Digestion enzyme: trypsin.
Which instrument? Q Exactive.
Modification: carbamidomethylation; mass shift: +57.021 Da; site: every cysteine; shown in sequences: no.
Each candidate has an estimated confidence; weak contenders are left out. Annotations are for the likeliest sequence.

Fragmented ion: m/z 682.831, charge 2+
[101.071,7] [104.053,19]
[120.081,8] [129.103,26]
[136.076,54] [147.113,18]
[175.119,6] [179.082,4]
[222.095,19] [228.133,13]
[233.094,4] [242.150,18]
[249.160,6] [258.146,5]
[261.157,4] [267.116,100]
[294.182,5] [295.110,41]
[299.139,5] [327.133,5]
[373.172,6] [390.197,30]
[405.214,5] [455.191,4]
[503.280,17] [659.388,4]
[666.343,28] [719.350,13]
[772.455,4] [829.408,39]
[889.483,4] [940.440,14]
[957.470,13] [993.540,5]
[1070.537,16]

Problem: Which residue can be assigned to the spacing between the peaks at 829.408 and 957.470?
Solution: The peaks are 128.062 apart, matching glutamine (Q) with residue mass 128.059.

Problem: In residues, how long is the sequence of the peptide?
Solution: Peptide length = 10 residues.

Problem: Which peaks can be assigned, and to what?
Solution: 147.113: y1 +K; 390.197: y3 +NE; 503.280: y4 +I; 666.343: y5 +Y; 829.408: y6 +Y; 957.470: y7 +Q; 1070.537: y8 +L; 295.110: b2 +MY; 129.103: y1-H2O; 258.146: y2-H2O; 373.172: y3-NH3; 940.440: y7-NH3; 267.116: a2; 228.133: int IN; 242.150: int LQ; 299.139: int YY-CO; 327.133: int YY; 405.214: int YLQ; 455.191: int QYY; 101.071: Q immonium; 104.053: M immonium; 136.076: Y immonium

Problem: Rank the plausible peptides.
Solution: MYLQYYINEK - 0.99

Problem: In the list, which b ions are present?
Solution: b2.

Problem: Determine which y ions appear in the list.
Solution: y1, y3, y4, y5, y6, y7 and y8.

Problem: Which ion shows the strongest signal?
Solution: m/z 267.116 corresponds to a2, i.e. the first 2 residues (MY), charge 1+, minus CO.

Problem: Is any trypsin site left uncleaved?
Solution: Missed sites: 0.